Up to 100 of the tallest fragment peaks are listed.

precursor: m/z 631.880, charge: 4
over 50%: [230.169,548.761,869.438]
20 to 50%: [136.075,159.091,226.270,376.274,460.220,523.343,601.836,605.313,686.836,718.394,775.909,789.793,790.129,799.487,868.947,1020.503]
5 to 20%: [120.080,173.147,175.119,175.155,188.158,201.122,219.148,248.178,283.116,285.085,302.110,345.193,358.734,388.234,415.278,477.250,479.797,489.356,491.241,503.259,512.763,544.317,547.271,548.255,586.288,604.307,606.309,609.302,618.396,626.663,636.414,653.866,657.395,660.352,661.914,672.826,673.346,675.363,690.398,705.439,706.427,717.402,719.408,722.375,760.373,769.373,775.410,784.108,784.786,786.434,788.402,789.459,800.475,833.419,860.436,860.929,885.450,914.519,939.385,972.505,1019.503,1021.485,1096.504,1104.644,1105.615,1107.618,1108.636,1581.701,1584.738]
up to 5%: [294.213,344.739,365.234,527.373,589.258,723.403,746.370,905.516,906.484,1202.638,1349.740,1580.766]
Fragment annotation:
376.274 → y1+
489.356 → y2+
618.396 → y3+
705.439 → y4+
661.914 → y7++
294.213 → b1++
358.734 → b2++
415.278 → b3++
479.797 → b4++
544.317 → b5++
1202.638 → b6+
601.836 → b6++
1349.740 → b7+
675.363 → b7++
723.403 → b8-NH3++
120.080 → immonium F
230.169 → whole tag
Best match: [TMT6plex]-K[TMT6plex]ELEEDFIK[TMT6plex]SELK[TMT6plex], probability 0.99
Explained intensity: 19%; Bonds covered: 11 of 12; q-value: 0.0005; Species: Homo sapiens

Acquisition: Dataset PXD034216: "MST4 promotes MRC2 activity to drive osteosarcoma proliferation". Origin (species): Homo sapiens. Sample details: strain: SaOS-2; material: osteosarcoma cells; tmt mix: MST4 overexpression and empty vector control, three replicates each. The protein sample was treated with trypsin for digestion. Recorded with HCD fragmentation (instrument: Orbitrap Fusion).